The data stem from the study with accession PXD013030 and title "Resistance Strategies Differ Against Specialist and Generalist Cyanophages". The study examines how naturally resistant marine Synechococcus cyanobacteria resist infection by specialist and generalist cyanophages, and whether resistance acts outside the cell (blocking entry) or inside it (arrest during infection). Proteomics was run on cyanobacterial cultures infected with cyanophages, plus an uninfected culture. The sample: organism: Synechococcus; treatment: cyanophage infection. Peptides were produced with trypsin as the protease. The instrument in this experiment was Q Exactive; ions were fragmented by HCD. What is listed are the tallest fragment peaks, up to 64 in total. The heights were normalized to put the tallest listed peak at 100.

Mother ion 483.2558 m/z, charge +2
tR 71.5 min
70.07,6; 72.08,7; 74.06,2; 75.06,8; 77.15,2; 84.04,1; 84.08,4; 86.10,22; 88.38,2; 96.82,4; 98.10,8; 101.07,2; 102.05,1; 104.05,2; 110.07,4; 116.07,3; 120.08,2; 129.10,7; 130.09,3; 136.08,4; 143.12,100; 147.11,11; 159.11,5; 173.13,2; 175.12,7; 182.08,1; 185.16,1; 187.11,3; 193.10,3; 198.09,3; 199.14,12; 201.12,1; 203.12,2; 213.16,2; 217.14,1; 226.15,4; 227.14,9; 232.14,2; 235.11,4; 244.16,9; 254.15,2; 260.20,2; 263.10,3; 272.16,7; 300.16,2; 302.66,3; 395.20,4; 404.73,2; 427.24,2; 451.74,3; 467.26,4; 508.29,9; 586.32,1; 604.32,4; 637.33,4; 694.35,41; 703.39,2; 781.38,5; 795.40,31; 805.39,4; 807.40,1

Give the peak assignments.
y1 at 175.12, y2 at 232.14, y3 at 395.20, y4 at 508.29, y5 at 637.33, y6 at 694.35, y7 at 795.40, b2 at 272.16, b2-18 at 254.15, a1 at 143.12, a2 at 244.16, GEL internal at 300.16, imm T at 74.06, imm E-18 at 84.04, imm L/I at 86.10, imm E at 102.05, imm Y at 136.08

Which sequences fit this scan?
* (cam)-ITGELYGR (0.85)
* something unlisted (0.15)

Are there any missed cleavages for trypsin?
No site was missed.